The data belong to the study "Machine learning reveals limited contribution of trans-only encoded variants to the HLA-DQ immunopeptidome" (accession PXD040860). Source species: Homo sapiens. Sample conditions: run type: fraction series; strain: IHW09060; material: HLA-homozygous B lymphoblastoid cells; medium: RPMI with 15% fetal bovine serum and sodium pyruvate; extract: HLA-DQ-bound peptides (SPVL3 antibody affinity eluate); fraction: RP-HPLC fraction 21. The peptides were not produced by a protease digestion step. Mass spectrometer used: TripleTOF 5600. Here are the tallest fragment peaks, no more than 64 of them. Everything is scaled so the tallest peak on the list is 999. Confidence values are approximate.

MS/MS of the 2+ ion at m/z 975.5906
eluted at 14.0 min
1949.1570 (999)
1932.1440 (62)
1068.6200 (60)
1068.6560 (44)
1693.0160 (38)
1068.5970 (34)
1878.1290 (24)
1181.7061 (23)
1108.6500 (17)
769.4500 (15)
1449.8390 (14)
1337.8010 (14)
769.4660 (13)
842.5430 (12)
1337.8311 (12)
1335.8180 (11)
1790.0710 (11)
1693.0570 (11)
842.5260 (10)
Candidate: KELIERIPELNKVARAA
Confidence: 0.90
Lower-ranked matches: none in contention
PTMs: none; Formula: C86H152N26O25; Theoretical neutral mass: 1949.1422 Da; Mass error: +12.5 ppm; Bonds covered: 6 of 16; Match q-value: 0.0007; Protein match: Transferrin receptor protein 1 (TFRC, P02786); Residues: 574-590; Protein's organism: Homo sapiens; Neutral mass: 1949.167 Da; Residues whose order the peaks leave open: K1-E2, L3-E5, P8-E9, L10-R15
Annotated peaks: 842.5260 y8+ | 1068.6200 y10+ | 1181.7061 y11+ | 1337.8010 y12+ | 1693.0160 y15+ | 769.4500 b6+ | 1108.6500 b9+ | 1790.0710 b15+ | 1449.8390 y13-NH3+